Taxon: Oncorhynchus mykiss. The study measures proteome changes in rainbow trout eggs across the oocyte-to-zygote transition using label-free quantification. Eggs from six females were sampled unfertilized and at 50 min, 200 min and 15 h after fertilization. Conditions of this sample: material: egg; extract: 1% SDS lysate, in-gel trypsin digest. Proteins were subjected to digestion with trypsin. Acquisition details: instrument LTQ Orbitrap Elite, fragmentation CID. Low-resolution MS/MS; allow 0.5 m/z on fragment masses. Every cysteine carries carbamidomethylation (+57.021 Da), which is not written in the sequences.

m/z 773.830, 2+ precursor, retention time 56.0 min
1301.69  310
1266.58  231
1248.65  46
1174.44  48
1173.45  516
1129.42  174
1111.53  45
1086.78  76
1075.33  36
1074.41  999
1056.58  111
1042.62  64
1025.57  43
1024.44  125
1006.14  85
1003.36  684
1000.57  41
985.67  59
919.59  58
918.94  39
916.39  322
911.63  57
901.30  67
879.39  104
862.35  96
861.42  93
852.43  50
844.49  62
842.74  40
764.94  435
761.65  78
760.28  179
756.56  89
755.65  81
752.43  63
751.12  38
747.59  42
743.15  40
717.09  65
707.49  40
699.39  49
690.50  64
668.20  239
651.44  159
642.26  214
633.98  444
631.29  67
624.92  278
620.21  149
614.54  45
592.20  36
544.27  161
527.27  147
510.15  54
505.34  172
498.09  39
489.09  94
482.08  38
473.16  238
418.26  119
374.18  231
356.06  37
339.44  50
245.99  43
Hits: {"NMQVASFTYSHMM": "confident, 99%"}
Modified residues: none
Monoisotopic mass: 1545.6414 Da
Backbone bonds with an ion: 9 of 12
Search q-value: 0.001
Precursor neutral mass: 1545.645 Da
Specificity: one end was not made by the enzyme
Residues the ladder does not order: N1-M2, F7-T8
Fragment ions: 245.99 b2; 356.06 b3-H2O; 374.18 b3; 418.26 y3; 473.16 b4; 505.34 y4; 527.27 b5-NH3; 544.27 b5; 631.29 b6; 633.98 b11^2+; 642.26 y11-H2O^2+; 651.44 y11^2+; 668.20 y5; 760.28 b7-H2O; 764.94 p-H2O^2+; 861.42 b8-H2O; 862.35 b8-NH3; 879.39 b8; 916.39 y7; 1003.36 y8; 1024.44 b9-H2O; 1042.62 b9; 1074.41 y9; 1075.33 y9 isotope; 1111.53 b10-H2O; 1129.42 b10; 1173.45 y10; 1174.44 y10 isotope; 1248.65 b11-H2O; 1266.58 b11; 1301.69 y11